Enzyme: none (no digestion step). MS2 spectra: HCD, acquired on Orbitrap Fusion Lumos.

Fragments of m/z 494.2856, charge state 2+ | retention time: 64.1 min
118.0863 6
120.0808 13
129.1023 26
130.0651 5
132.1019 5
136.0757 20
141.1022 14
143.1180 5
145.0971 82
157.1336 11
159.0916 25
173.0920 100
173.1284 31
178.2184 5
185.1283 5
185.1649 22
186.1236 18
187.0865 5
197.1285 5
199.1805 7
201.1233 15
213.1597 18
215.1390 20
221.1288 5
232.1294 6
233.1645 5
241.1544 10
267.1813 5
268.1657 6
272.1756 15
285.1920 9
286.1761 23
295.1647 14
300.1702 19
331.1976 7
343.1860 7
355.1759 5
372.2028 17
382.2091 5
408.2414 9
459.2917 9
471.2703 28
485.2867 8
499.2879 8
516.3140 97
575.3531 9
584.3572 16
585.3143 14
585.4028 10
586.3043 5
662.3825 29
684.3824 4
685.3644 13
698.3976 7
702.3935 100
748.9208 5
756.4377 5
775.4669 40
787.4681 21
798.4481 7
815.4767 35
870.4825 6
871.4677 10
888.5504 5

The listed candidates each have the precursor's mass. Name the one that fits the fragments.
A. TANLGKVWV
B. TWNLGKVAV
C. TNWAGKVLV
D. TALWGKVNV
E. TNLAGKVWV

Choice D, TALWGKVNV. Looking at matched b and y ions, we get 5 for A, 2 for B, 2 for C, 12 for D and 2 for E.

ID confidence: confident
Annotated peaks: 173.0920 -> b2, 702.3935 -> y6, 516.3140 -> y5, 145.0971 -> a2, 815.4767 -> y7, 471.2703 -> internal WGKV, 159.0916 -> immonium W, 286.1761 -> b3, 300.1702 -> internal LW, 186.1236 -> internal GK, 372.2028 -> internal WGK, 272.1756 -> internal LW-CO, 685.3644 -> y6-NH3, 157.1336 -> internal AL-CO, 285.1920 -> internal GKV, 408.2414 -> y7++, 459.2917 -> y4, 499.2879 -> y5-NH3, 485.2867 -> internal LWGK, 331.1976 -> y3, 343.1860 -> y6-NH3++, 798.4481 -> y7-NH3, 118.0863 -> y1, 232.1294 -> y2, 870.4825 -> b8, 268.1657 -> b3-H2O, 756.4377 -> b7, 185.1283 -> internal AL